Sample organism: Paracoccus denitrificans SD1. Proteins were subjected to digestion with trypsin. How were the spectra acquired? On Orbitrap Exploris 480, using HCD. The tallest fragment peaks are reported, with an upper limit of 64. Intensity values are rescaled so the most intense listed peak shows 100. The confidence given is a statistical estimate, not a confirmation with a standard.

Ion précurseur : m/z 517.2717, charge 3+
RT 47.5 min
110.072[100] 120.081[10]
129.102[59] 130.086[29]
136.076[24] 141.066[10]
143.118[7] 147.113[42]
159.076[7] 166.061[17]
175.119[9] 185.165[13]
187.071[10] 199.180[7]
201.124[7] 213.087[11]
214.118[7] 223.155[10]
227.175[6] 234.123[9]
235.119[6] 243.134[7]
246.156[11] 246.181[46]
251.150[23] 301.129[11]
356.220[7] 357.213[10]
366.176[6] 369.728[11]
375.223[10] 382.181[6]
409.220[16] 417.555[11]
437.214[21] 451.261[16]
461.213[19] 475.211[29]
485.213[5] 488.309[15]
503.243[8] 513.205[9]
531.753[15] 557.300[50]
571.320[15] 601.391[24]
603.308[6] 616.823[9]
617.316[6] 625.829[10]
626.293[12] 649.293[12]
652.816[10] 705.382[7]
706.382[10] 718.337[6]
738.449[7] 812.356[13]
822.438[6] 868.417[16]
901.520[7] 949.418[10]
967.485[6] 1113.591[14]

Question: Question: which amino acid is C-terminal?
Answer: Lysine, K.

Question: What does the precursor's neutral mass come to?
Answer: 1548.793 Da [(m/z − 1.00728) × 3].

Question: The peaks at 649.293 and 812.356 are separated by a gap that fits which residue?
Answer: The observed gap, 163.063, agrees with the residue mass of tyrosine (Y), 163.063.

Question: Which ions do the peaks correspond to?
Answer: 147.113 y1, 246.181 y2, 375.223 y3, 488.309 y4, 601.391 y5, 738.449 y6, 369.728 y6++, 901.520 y7, 451.261 y7++, 1113.591 y9, 557.300 y9++, 625.829 y10++, 417.555 y10+++, 187.071 b2, 437.214 b4, 649.293 b6, 812.356 b7, 949.418 b8, 475.211 b8++, 531.753 b9++, 652.816 b11++, 129.102 y1-H2O, 130.086 y1-NH3, 357.213 y3-H2O, 616.823 y10-H2O++, 617.316 y10-NH3++, 159.076 a2, 409.220 a4, 199.180 internal LI-CO, 213.087 internal PD, 223.155 internal IH-CO, 227.175 internal LI, 235.119 internal HP, 243.134 internal IE, 251.150 internal IH, 301.129 internal YH, 356.220 internal LIE, 366.176 internal DIH, 513.205 internal HPDY, 626.293 internal PDYHL, 110.072 imm. H, 136.076 imm. Y

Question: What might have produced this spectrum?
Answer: ADIHPDYHLIEVK - confident, 99%